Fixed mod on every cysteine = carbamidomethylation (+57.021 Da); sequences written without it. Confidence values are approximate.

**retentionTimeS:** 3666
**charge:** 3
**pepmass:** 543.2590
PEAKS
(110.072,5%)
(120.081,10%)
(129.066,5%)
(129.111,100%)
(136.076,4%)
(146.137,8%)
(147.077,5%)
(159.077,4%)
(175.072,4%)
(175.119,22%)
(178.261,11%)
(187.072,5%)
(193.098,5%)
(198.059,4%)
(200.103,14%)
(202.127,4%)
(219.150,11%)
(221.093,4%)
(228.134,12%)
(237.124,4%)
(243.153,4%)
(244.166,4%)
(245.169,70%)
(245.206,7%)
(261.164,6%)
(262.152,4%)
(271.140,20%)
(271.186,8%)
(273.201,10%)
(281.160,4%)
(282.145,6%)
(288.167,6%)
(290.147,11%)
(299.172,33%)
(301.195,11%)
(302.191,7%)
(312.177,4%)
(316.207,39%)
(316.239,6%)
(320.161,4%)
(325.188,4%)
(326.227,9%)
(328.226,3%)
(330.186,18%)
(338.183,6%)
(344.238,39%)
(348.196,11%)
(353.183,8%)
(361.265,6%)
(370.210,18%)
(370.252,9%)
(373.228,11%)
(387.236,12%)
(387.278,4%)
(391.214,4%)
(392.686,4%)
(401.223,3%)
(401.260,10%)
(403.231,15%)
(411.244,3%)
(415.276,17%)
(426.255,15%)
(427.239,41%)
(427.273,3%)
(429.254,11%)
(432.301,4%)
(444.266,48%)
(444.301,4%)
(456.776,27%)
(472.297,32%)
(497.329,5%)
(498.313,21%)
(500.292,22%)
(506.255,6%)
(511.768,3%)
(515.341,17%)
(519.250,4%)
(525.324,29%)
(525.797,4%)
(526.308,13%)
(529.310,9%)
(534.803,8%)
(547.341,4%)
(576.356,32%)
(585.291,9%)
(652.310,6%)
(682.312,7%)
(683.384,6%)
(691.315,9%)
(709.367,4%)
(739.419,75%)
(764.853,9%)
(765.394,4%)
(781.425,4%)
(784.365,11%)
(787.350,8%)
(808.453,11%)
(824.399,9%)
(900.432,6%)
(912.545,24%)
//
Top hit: VFESQHLSN[+0.9840]HWSR [70%]
Annotation: 175.12 y1, 262.15 y2, 585.29 y4, 787.35 y6, 900.43 y7, 519.25 y8²⁺, 691.32 y11²⁺, 764.85 y12²⁺, 682.31 y5-H2O, 824.40 b7-NH3, 219.15 a2, 348.20 a3, 110.07 immonium H, 120.08 immonium F

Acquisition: The analysed material came from Rhizobium etli CFN 42. The digest was prepared with trypsin. Measured on LTQ (HCD).